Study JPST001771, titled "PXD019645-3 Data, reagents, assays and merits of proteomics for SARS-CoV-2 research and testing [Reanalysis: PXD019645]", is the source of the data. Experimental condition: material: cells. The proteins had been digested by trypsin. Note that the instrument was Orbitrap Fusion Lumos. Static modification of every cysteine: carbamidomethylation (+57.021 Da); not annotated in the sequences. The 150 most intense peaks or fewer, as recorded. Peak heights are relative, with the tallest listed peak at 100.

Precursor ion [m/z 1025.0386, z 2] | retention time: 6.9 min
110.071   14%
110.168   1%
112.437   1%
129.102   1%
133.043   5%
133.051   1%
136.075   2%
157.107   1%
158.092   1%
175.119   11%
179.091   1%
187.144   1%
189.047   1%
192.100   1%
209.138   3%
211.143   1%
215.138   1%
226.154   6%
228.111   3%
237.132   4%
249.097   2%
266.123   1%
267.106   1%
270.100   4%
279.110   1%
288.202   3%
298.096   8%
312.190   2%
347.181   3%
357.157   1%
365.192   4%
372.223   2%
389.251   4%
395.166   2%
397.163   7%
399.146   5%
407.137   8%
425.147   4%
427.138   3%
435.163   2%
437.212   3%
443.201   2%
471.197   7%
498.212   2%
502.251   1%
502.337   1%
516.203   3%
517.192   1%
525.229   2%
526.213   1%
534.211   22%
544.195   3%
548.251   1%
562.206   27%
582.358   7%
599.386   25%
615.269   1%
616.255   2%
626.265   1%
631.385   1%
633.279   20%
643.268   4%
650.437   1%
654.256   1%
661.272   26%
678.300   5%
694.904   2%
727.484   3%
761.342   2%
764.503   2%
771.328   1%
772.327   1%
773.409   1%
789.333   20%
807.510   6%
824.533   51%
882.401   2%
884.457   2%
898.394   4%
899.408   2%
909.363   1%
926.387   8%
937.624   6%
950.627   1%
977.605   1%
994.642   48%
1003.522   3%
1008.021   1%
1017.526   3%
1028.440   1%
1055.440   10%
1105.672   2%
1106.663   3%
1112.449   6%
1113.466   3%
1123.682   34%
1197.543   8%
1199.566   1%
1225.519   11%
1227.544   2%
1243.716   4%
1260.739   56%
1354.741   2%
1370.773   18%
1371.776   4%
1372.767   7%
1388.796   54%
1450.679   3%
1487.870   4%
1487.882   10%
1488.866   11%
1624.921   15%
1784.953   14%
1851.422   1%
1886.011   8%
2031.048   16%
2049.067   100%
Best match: YTCHVQHEGLPKPLTLR
Match confidence: high
Other contenders: n/a
Calculated monoisotopic mass: 2048.0626 Da; Matched intensity: 86%; Backbone bonds with an ion: 16 of 16; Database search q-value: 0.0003; Order taken from the database: none
Peak identities: y1 +R 175.12; y2 +L 288.20; y3 +T 389.25; y4 +L 502.34; y5 +P 599.39; y6 +K 727.48; y7 +P 824.53; y8 +L 937.62; y9 +G 994.64; y10 +E 1123.68; y11 +H 1260.74; y12 +Q 1388.80; y12²⁺ 694.90; y13 +V 1487.87; y14 +H 1624.92; y15 +C 1784.95; y16 +T 1886.01; b3 +YTC 425.15; b4 +H 562.21; b5 +V 661.27; b6 +Q 789.33; b7 +H 926.39; b8 +E 1055.44; b9 +G 1112.45; b10 +L 1225.52; b12 +PK 1450.68; y1-H2O 157.11; y1-NH3 158.09; y3-NH3 372.22; y5-NH3 582.36; y7-NH3 807.51; y9-NH3 977.61; y10-H2O 1105.67; y10-NH3 1106.66; y11-NH3 1243.72; y12-H2O 1370.77; y15-NH3²⁺ 884.46; b3-H2O 407.14; b4-H2O 544.20; b5-H2O 643.27; b6-H2O 771.33; b7-NH3 909.36; a4 534.21; a5 633.28; a6 761.34; a7 898.39; a10 1197.54; prec 2049.07; int. LT-CO 187.14; int. HV-CO 209.14; int. LP 211.14; int. LT 215.14; int. PK 226.15; int. HV 237.13; int. HE-H2O 249.10; int. QH 266.12; int. HE 267.11; int. CH-CO 270.10; int. CH 298.10; int. PLT 312.19; int. HVQ 365.19; int. QHE 395.17; int. CHV 397.16; int. TCH 399.15; int. HEGL 437.21; int. TCHV 498.21; int. HVQH 502.25; imm(H) 110.07; imm(C(cam)) 133.04; imm(Y) 136.08; y12-H2O 13C 1371.78